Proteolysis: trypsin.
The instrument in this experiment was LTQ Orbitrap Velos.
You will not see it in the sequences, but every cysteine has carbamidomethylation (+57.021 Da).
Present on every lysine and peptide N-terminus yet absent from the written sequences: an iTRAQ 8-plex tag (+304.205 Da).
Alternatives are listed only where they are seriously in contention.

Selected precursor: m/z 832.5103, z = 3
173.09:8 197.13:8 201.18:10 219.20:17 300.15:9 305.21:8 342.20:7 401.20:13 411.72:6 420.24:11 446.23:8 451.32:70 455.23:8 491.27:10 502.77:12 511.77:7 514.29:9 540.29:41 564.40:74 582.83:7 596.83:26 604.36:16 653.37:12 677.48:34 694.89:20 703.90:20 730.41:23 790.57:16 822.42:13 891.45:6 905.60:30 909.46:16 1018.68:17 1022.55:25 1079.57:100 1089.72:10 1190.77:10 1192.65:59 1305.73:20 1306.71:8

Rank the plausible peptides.
DAIW[Dioxidation]SLGILTALDLLLK - 0.90

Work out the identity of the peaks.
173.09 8 int TA
197.13 8 ?
201.18 10 ?
219.20 17 ?
300.15 9 int ALD
305.21 8 cleaved tag
342.20 7 int LDL
401.20 13 int TALD
411.72 6 ?
420.24 11 b1
446.23 8 ?
451.32 70 y1
455.23 8 ?
491.27 10 b2
502.77 12 ?
511.77 7 ?
514.29 9 ?
540.29 41 ?
564.40 74 y2
582.83 7 ?
596.83 26 ?
604.36 16 b3
653.37 12 ?
677.48 34 y3
694.89 20 ?
703.90 20 ?
730.41 23 ?
790.57 16 y4
822.42 13 b4
891.45 6 b5-H2O
905.60 30 y5
909.46 16 b5
1018.68 17 y6
1022.55 25 b6
1079.57 100 b7
1089.72 10 y7
1190.77 10 y8
1192.65 59 b8
1305.73 20 b9
1306.71 8 ?